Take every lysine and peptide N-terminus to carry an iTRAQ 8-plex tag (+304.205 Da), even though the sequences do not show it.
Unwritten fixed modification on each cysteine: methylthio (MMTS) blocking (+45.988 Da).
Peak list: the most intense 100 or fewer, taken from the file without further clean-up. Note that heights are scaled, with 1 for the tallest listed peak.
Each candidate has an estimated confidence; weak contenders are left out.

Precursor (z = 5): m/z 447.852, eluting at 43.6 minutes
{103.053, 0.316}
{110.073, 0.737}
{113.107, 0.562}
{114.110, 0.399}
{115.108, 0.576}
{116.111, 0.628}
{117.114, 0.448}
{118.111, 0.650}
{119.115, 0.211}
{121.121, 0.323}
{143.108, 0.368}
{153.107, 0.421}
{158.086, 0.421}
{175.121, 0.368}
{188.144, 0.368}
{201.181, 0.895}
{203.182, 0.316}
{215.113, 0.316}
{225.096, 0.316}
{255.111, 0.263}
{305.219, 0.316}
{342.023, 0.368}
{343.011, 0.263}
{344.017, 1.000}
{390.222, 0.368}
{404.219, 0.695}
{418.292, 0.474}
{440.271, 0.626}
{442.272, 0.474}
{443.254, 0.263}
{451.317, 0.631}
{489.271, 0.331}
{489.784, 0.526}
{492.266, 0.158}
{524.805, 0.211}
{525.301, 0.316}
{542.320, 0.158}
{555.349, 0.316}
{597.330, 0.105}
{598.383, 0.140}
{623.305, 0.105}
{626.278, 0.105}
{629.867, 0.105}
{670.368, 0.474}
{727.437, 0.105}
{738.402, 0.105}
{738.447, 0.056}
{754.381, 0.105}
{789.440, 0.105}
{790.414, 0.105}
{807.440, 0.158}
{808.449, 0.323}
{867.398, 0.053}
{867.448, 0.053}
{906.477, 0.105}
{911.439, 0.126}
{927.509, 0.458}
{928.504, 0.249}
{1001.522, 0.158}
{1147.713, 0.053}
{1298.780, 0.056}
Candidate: HLDHVAALFPGDVDRLR
Chance of being right: 0.90
Modified residues: only the fixed ones | Formula: C93[13C]7H159N30[15N]O27 | Explained intensity: 40% | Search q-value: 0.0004 | Residues whose order the peaks leave open: D3-H4, V5-A6, L8-F9, P10-L16
Marked peaks: imm H at 110.073 | b4²⁺ at 404.219 | reporter ion at 118.111 | reporter ion at 116.111 | reporter ion at 115.108 | reporter ion at 113.107 | b1 at 442.272 | y8 at 927.509 | reporter ion at 117.114 | reporter ion at 114.110 | y1 at 175.121 | b6²⁺ at 489.271 | reporter ion at 121.121 | b2 at 555.349 | y8 M+1 at 928.504 | reporter ion at 119.115 | b7²⁺ at 524.805 | b4 at 807.440 | b4-H2O at 789.440

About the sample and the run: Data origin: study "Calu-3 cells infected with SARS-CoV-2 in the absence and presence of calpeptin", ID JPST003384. Species sampled: Homo sapiens. The study examines how the proteome of the human lung adenocarcinoma cell line Calu-3 changes on SARS-CoV-2 infection. Infection was done with and without calpeptin, a cysteine protease inhibitor that acts on the viral protease Mpro and on host cathepsin L and calpain. Each sample was fractionated, apparently by cation exchange, and the fractions were analysed by LC-MS/MS. Sample details: strain: Calu-3; material: cells. Enzyme used for proteolysis: trypsin. Instrument: TripleTOF 5600.